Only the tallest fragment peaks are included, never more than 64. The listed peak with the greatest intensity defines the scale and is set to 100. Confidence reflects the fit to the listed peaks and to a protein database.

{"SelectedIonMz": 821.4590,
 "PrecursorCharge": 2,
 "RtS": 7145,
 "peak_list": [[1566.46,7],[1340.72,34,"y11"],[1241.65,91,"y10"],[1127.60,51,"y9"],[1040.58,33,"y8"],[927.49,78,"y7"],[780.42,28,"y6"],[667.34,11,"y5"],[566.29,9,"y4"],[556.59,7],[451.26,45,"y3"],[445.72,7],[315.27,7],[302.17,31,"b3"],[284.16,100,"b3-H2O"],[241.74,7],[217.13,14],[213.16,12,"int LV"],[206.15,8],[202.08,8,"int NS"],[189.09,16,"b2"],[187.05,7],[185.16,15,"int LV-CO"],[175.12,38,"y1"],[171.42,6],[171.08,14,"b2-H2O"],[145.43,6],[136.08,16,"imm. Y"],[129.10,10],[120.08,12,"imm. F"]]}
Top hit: STLVNSLFLTDLYR (90%)
Modified residues: none | Molecular formula: C75H120N18O23 | Calculated mass: 1640.8774 Da | Precursor error: +15.9 ppm | Share of listed intensity explained: 88% | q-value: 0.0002 | Order not fixed by the main ion series: S1-T2, L12-Y13

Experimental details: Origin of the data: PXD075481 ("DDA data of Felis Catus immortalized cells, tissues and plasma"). The sample was prepared from Felis catus. The sample: material: brain tissue; health: healthy. Proteolytic enzyme: trypsin. The mass spectrometer used was Q Exactive HF, with HCD as the fragmentation method.